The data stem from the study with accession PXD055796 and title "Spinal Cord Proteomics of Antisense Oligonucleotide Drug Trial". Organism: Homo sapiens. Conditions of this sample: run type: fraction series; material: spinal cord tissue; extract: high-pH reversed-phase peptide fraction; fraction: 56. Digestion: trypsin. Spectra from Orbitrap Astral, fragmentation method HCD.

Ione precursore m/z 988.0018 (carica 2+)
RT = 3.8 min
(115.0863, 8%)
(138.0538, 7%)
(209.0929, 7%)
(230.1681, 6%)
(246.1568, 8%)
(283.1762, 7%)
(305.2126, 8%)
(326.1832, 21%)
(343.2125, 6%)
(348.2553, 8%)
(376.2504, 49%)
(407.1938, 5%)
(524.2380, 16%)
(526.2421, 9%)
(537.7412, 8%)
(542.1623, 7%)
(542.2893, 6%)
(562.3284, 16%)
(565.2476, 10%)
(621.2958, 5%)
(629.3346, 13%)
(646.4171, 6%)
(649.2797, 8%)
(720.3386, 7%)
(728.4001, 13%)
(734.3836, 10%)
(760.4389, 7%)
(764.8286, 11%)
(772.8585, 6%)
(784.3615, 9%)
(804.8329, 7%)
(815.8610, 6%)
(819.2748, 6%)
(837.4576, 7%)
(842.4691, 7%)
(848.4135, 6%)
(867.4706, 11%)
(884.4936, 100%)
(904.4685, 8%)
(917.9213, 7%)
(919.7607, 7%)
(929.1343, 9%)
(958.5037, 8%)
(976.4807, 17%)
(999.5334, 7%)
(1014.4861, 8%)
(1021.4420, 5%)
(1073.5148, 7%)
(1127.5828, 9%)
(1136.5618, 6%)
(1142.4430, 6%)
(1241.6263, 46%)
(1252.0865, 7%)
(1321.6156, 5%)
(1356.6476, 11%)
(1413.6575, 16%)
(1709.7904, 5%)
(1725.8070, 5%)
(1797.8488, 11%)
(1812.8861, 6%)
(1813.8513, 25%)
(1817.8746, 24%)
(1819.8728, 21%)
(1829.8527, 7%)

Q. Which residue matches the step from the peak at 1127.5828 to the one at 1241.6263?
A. The difference is 114.0435, which corresponds to asparagine (N), residue mass 114.0429.

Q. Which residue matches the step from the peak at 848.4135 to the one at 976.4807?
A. The gap comes to 128.0672. The residue that fits is glutamine (Q), residue mass 128.0586.

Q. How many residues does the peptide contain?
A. A total of 16 residues.

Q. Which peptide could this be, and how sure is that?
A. {"(+304.21)-AWGN(+0.98)NQDGVVASQPAR": "98%"}

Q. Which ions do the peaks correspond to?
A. 884.49 is y9; 376.25 is b1; 1241.63 is y12; 326.18 is y3-17; 976.48 is b6; 1413.66 is y14; 562.33 is b2; 728.40 is y7; 629.33 is y6; 1356.65 is y13; 867.47 is y9-17; 734.38 is b4; 1127.58 is y11; 348.26 is a1; 305.21 is intact tag; 246.16 is y2; 999.53 is y10; 1073.51 is b7-18; 343.21 is y3; 848.41 is b5

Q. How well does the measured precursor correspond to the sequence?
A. Since the calculated m/z is 988.0013, the error works out to +0.5 ppm.

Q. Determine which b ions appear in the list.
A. b1, b2, b4, b5 and b6.